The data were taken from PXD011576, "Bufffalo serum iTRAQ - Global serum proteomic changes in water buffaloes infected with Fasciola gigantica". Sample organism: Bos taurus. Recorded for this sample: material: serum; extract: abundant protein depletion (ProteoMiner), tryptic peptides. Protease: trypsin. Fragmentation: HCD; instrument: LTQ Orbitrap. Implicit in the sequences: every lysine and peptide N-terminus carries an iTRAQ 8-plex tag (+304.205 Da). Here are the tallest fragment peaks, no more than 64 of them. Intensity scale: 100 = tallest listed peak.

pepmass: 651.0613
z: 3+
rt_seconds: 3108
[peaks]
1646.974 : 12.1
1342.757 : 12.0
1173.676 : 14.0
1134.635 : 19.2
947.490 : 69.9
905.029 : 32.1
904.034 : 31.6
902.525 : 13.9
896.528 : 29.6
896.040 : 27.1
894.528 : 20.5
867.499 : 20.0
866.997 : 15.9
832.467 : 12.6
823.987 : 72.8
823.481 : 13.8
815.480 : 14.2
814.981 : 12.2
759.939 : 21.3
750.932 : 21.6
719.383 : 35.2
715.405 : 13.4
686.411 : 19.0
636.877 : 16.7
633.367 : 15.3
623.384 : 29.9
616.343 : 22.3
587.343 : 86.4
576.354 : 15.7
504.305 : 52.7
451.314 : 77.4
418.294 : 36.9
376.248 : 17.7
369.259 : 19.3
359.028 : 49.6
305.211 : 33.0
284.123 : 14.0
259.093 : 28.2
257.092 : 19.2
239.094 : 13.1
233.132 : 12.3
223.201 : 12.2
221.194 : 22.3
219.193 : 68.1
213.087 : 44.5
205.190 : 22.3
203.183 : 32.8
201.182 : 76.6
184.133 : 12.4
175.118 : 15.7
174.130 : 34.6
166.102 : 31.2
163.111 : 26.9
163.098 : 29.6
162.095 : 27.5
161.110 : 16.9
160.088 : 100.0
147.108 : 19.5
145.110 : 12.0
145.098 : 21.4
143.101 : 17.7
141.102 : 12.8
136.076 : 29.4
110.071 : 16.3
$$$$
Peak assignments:
mz,ion
451.31,y_1+ +K
369.26,b_1++ +K
1173.68,b_4+ +IWD(+21.98)
587.34,b_4++
636.88,b_5++ +V
686.41,b_6++ +V
750.93,b_7++ +E
305.21,tag ion
Hits:
1. KIWDVVEK and a sodium ion in place of a proton (+21.982 Da), position not fixed by the fragments (40%)
Neutral mass: 1950.162 Da